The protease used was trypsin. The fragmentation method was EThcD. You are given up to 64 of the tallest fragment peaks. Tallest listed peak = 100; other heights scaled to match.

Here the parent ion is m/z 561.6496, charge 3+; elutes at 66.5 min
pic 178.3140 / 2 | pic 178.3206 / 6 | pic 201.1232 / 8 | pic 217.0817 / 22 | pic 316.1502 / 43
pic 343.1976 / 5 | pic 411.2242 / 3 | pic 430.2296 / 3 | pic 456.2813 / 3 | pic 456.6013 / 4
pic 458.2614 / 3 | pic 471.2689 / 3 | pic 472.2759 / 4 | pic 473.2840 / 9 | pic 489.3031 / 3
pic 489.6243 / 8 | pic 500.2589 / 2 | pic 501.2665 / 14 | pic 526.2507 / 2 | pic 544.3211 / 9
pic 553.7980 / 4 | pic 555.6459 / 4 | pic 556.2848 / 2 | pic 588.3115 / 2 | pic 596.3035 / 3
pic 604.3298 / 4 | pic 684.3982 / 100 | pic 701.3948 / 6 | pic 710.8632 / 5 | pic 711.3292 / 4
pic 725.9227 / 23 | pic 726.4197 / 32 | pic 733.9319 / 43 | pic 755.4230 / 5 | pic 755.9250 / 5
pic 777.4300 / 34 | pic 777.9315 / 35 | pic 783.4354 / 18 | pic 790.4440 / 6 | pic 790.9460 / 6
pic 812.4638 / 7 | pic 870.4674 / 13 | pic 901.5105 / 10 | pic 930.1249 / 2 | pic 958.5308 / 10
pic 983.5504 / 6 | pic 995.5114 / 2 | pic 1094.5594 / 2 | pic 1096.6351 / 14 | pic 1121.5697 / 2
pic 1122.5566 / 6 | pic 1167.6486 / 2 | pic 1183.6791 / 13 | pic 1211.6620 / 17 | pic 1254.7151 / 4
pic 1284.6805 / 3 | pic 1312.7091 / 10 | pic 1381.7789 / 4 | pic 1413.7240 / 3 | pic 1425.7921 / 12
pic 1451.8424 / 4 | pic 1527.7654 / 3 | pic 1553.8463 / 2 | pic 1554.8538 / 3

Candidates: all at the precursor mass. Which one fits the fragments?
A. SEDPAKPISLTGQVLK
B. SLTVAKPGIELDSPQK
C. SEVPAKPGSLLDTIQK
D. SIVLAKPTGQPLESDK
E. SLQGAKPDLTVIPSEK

The answer is C, SEVPAKPGSLLDTIQK.

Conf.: 99%
Peak annotations: 489.3031: y4, 604.3298: y5, 684.3982: y13^2, 456.6013: y13^3, 733.9319: y14^2, 489.6243: y14^3, 473.2840: z4, 588.3115: z5, 701.3948: z6, 901.5105: z8, 958.5308: z9, 1183.6791: z11, 1254.7151: z12, 725.9227: z14^2, 790.4440: z15^2, 217.0817: b2, 316.1502: b3, 430.2296: c4, 501.2665: c5, 726.4197: c7, 783.4354: c8, 870.4674: c9, 983.5504: c10, 1096.6351: c11, 1211.6620: c12, 1312.7091: c13, 1425.7921: c14, 1553.8463: c15, 777.4300: c15^2, 472.2759: y4-17, 1451.8424: z14+1, 500.2589: c5-1, 555.6459: precursor-18^3, 201.1232: int. SL, 343.1976: int. TIQ, 777.9315: c15^2+i, 790.9460: z15^2+i, 1554.8538: c15+i